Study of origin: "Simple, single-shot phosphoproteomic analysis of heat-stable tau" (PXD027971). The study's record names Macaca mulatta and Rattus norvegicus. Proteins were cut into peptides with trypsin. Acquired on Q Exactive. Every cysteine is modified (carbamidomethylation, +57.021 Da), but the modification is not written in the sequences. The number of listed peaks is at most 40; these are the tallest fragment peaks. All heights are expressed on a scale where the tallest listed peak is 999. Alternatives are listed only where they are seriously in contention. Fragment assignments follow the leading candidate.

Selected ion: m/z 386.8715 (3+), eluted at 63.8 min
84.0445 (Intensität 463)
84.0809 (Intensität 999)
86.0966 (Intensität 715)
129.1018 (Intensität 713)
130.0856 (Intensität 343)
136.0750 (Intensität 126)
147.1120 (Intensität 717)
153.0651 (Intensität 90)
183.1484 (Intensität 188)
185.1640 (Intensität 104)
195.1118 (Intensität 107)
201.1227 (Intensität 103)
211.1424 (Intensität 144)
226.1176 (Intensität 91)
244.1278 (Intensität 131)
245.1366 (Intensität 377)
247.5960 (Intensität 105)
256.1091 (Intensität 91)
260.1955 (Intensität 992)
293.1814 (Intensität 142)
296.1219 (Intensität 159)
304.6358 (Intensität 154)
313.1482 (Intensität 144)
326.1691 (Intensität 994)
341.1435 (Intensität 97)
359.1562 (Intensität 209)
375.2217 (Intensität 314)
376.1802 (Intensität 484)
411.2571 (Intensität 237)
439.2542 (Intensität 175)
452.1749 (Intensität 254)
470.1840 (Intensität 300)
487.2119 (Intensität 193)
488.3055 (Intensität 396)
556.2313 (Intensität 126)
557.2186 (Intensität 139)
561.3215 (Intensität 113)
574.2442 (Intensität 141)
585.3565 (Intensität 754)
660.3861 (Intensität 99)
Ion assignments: 147.1120 is y1, 260.1955 is y2, 375.2217 is y3, 488.3055 is y4, 585.3565 is y5, 293.1814 is y5^2, 244.1278 is b2, 359.1562 is b3, 487.2119 is b4, 574.2442 is b5, 129.1018 is y1-18, 130.0856 is y1-17, 226.1176 is b2-18, 341.1435 is b3-18, 470.1840 is b4-17, 556.2313 is b5-18, 557.2186 is b5-17, 183.1484 is int PL-28, 211.1424 is int PL, 313.1482 is int QSP, 326.1691 is int PLD, 439.2542 is int PLDI, 84.0445 is Q-17 immonium, 84.0809 is K-17 immonium, 86.0966 is L/I immonium
Best match: KDDQSPLDIK
Confidence in the match: high
Modified residues: none; Calculated monoisotopic mass: 1157.5928 Da; Error: -0.1 ppm; Explained intensity: 79%; Backbone bonds with an ion: 8 of 9; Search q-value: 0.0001; Protein match: Microtubule-associated protein 2 (Map2, P15146); Position in protein: 1047-1056; Species: Rattus norvegicus; Residues whose order the peaks leave open: K1-D2